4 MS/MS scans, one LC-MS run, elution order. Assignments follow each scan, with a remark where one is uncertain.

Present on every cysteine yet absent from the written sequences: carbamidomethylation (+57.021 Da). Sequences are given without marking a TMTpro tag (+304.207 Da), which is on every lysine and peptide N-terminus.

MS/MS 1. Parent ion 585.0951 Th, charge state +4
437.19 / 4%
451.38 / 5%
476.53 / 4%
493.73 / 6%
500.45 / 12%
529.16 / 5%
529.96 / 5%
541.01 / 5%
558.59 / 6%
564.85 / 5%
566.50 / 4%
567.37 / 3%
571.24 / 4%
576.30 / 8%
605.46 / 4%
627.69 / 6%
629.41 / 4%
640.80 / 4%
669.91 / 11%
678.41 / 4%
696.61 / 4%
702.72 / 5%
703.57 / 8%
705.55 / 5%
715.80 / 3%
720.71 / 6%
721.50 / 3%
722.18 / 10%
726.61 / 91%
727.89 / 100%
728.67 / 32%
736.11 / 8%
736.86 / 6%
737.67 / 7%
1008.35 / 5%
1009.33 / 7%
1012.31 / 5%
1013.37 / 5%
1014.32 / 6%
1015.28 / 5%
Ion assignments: 500.45 y6++, 564.85 y7++, 629.41 y8++, 669.91 b6++, 705.55 b7++, 722.18 b11+++
Call: IKTEEEAFSSKR [probable]
Formula: C85[13C]21H176N20[15N]6O31 | Monoisotopic mass: 2336.3521 Da | Mass error: -0.4 ppm | Taxon: Homo sapiens | Residues the ladder does not order: I1-E4, F8-K11

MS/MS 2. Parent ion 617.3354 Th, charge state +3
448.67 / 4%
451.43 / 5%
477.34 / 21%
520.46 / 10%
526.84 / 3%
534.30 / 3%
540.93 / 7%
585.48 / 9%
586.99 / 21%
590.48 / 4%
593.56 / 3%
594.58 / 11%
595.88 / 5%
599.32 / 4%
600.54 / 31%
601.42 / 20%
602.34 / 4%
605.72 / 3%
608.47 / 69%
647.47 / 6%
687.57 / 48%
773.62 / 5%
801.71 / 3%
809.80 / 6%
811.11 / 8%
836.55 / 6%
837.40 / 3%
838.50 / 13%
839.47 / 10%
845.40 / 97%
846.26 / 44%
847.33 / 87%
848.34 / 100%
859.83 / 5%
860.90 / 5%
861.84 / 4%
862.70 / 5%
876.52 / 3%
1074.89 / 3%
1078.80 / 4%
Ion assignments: 477.34 b2, 534.30 b3, 590.48 y2-NH3, 647.47 b4, 687.57 y8++, 838.50 b9++
Call: GDGLCCYLKR [probable]
Formula: C67[13C]14H134N18[15N]4O22S2 | Monoisotopic mass: 1848.9836 Da | Mass error: +0.4 ppm | Taxon: Homo sapiens | Residues the ladder does not order: G1-D2, C5-K9

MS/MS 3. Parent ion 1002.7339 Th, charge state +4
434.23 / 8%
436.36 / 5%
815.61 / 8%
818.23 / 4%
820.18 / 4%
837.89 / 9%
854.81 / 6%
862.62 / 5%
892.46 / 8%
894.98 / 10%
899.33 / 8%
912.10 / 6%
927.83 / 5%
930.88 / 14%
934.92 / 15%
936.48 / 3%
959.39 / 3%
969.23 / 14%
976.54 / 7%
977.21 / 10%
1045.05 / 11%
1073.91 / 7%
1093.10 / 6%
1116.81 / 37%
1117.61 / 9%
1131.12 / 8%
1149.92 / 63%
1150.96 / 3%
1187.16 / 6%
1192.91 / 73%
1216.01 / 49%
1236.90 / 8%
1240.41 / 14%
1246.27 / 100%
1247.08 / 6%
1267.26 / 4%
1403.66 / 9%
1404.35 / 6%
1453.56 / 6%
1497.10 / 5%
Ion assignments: 930.88 b23+++, 969.23 b24+++ or y27+++, 1093.10 y20-H2O++, 1216.01 b20-H2O++ or b20-NH3++
Call: EILGTAQSVGCNVDGRHPHDIIDDINSGAVECPAS [uncertain]

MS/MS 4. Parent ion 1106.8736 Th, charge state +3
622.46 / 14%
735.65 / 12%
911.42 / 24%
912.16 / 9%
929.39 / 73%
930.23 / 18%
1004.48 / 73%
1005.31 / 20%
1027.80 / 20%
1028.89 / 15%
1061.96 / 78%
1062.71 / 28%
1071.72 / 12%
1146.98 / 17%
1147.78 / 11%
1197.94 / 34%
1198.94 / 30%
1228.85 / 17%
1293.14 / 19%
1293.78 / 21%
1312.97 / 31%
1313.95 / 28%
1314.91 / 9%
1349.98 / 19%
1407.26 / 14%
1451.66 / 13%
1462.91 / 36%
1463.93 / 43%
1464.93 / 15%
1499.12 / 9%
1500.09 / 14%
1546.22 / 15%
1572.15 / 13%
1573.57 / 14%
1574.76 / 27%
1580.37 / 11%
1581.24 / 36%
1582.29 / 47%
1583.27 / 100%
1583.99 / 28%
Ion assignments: 622.46 y3 or b3-NH3, 735.65 y4, 911.42 b13++, 929.39 y14++, 1027.80 y6, 1028.89 y6 13C, 1061.96 b16++, 1071.72 b7, 1146.98 b18++, 1197.94 y8, 1198.94 y8 13C, 1312.97 y9, 1313.95 y9 13C, 1462.91 b10, 1499.12 y11
Call: NGYGFVEFEDSRDADDAVYELNGK [probable]
Formula: C134[13C]14H218N32[15N]4O50 | Monoisotopic mass: 3317.5974 Da | Mass error: +0.5 ppm | Taxon: Homo sapiens | Residues the ladder does not order: N1-E7, F8-D10, S11-D13, A14-D15, A17-V18, Y19-E20, L21-K24

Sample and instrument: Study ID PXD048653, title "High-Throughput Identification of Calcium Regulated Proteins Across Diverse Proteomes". The sample was obtained from Homo sapiens. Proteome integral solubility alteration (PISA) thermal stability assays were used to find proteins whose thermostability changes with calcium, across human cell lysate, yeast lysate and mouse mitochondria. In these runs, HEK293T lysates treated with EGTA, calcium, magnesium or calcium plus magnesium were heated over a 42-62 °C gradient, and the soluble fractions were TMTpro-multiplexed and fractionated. The sample: strain: HEK293T; material: cell lysate, soluble fraction after heating; treatment: thermal gradient 42-62 °C (PISA). The proteins had been digested by trypsin. Instrument and fragmentation method: Orbitrap Eclipse, CID. Fragment masses are of low resolution, good to about 0.5 m/z.